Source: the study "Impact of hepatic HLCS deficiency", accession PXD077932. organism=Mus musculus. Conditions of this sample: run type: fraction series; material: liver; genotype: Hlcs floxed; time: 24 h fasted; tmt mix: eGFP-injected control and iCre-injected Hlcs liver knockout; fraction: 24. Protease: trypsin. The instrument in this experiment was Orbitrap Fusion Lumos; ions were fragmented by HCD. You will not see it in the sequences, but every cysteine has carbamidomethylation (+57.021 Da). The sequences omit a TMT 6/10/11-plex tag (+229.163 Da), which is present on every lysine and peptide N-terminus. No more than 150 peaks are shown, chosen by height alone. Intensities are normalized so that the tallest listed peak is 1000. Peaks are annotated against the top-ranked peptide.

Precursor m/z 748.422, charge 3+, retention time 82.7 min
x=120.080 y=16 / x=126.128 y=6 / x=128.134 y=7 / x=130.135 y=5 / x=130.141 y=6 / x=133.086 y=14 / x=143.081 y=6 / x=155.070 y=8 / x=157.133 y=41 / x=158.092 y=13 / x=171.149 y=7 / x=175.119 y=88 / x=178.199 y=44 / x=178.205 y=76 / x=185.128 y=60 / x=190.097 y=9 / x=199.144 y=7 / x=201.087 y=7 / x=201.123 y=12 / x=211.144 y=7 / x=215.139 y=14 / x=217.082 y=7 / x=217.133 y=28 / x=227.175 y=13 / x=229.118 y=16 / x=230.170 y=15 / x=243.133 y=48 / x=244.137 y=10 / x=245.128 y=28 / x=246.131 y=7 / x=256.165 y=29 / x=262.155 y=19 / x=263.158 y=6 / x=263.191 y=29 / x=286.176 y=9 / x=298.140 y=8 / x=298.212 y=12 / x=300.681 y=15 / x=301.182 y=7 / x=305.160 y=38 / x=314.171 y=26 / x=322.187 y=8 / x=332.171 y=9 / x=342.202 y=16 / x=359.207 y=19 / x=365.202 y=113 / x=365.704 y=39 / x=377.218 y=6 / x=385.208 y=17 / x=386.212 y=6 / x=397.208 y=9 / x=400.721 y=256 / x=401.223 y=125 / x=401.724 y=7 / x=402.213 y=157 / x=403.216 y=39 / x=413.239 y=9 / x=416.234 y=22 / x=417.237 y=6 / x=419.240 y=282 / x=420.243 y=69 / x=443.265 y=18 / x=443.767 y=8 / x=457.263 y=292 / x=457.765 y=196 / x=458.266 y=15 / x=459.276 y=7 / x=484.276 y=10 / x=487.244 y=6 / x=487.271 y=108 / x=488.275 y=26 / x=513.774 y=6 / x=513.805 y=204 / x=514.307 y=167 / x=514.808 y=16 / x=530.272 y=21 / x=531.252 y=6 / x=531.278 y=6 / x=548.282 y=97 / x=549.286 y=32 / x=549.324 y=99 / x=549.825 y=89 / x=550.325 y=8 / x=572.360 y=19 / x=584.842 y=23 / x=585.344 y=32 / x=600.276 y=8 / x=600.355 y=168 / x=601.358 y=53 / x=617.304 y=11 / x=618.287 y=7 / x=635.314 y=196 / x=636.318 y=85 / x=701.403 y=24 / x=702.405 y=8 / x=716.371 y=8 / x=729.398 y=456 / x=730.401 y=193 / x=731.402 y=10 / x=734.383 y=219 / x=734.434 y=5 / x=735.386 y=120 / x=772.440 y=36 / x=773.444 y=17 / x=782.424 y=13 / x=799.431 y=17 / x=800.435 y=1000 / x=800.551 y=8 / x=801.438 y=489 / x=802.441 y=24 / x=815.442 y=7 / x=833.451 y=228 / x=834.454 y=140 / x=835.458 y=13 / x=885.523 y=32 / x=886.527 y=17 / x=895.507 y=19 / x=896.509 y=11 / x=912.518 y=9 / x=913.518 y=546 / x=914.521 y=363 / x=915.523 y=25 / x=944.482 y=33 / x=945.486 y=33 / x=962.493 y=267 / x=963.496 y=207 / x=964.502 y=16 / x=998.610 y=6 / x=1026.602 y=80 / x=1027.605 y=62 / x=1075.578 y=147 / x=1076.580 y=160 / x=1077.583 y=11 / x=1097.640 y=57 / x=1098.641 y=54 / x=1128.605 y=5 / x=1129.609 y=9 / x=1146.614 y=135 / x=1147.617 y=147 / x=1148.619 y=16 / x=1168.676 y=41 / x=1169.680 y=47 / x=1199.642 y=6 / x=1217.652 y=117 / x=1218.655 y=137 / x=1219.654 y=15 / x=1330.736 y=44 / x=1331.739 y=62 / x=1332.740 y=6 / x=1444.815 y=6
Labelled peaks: 175.119 y1, 322.187 y2, 419.240 y3, 548.282 y4, 635.314 y5, 734.383 y6, 833.451 y7, 962.493 y8, 1075.578 y9, 1146.614 y10, 1217.652 y11, 1330.736 y12, 416.234 b2, 487.271 b3, 600.355 b4, 729.398 b5, 800.435 b6, 913.518 b7, 1026.602 b8, 1097.640 b9, 1168.676 b10, 158.092 y1-NH3, 305.160 y2-NH3, 402.213 y3-NH3, 530.272 y4-H2O, 531.252 y4-NH3, 617.304 y5-H2O, 618.287 y5-NH3, 716.371 y6-H2O, 815.442 y7-H2O, 944.482 y8-H2O, 1128.605 y10-H2O, 1199.642 y11-H2O, 782.424 b6-H2O, 895.507 b7-H2O, 459.276 a3, 572.360 a4, 701.403 a5, 772.440 a6, 885.523 a7, 998.610 a8, 143.081 internal AA, 157.133 internal AI-CO, 171.149 internal VV-CO, 185.128 internal AI, 199.144 internal VV, 201.087 internal EA, 201.123 internal EV-CO, 215.139 internal IE-CO, 217.082 internal SE, 217.133 internal PF-CO, 227.175 internal IL, 229.118 internal EV, 243.133 internal IE, 245.128 internal PF, 256.165 internal LAA, 286.176 internal VVS, 298.212 internal AIL, 314.171 internal EAI, 342.202 internal LEV, 385.208 internal AIEA, 413.239 internal ALEV, 120.080 F immonium, 230.170 whole tag, 126.128 reporter ion, 128.134 reporter ion, 130.135 reporter ion, 130.141 reporter ion, 244.137 internal IE isotope, 246.131 internal PF isotope, 386.212 internal AIEA isotope, 403.216 y3-NH3 isotope, 417.237 b2 isotope, 420.243 y3 isotope, 488.275 b3 isotope, 531.278 y4-H2O isotope, 549.286 y4 isotope, 601.358 b4 isotope, 636.318 y5 isotope, 702.405 a5 isotope, 730.401 b5 isotope, 731.402 b5 2nd isotope, 735.386 y6 isotope, 773.444 a6 isotope, 801.438 b6 isotope, 802.441 b6 2nd isotope, 834.454 y7 isotope, 835.458 y7 2nd isotope, 886.527 a7 isotope, 896.509 b7-H2O isotope, 914.521 b7 isotope, 915.523 b7 2nd isotope, 945.486 y8-H2O isotope, 963.496 y8 isotope, 964.502 y8 2nd isotope, 1027.605 b8 isotope, 1076.580 y9 isotope, 1077.583 y9 2nd isotope, 1098.641 b9 isotope, 1147.617 y10 isotope, 1148.619 y10 2nd isotope, 1169.680 b10 isotope, 1218.655 y11 isotope, 1219.654 y11 2nd isotope, 1331.739 y12 isotope, 1332.740 y12 2nd isotope
Putative IDs:
- GEAIEAILAALEVVSEPFR, firm
PTMs: only the fixed ones
Formula: C99[13C]4H168N23[15N]O31
Calculated monoisotopic mass: 2242.2412 Da
Intensity explained: 79%
Backbone bonds with an ion: 17 of 18
Neutral mass: 2242.244 Da
Residues whose order the peaks leave open: G1-E2